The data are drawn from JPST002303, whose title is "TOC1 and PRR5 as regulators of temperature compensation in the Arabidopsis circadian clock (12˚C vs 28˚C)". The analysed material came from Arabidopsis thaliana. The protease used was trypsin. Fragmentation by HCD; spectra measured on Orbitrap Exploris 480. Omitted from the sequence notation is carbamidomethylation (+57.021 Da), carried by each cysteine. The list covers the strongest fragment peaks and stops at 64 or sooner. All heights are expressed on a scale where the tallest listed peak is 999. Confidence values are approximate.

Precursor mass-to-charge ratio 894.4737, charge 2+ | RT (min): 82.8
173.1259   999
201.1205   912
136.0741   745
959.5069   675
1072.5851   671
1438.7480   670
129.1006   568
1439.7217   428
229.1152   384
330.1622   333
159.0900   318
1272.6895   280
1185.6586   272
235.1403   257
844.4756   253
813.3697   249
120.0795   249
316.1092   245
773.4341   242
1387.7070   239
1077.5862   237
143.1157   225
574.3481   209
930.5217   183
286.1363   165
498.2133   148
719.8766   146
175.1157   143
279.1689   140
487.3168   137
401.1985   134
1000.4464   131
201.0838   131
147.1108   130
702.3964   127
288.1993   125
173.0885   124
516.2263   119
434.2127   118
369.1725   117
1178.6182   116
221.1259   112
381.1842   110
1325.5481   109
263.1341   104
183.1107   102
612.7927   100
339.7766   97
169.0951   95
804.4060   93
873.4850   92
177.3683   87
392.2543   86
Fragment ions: 147.1108 y1+; 487.3168 y4+; 574.3481 y5+; 773.4341 y7+; 844.4756 y8+; 959.5069 y9+; 1072.5851 y10+; 1185.6586 y11+; 1272.6895 y12+; 201.1205 b2+; 330.1622 b3+; 401.1985 b4+; 516.2263 b5+; 129.1006 y1-H2O+; 183.1107 b2-H2O+; 498.2133 b5-H2O+; 173.1259 a2+; 316.1092 int(EAD)
Match: SLEADSLLDAAQSNLLK
Conf.: secure
Not ruled out: n/a
Chemical formula: C76H130N20O29
Calculated monoisotopic mass: 1786.9313 Da
Mass error: +0.9 ppm
Share of listed intensity explained: 48%
Backbone bonds with an ion: 12 of 16
Neutral mass: 1786.933 Da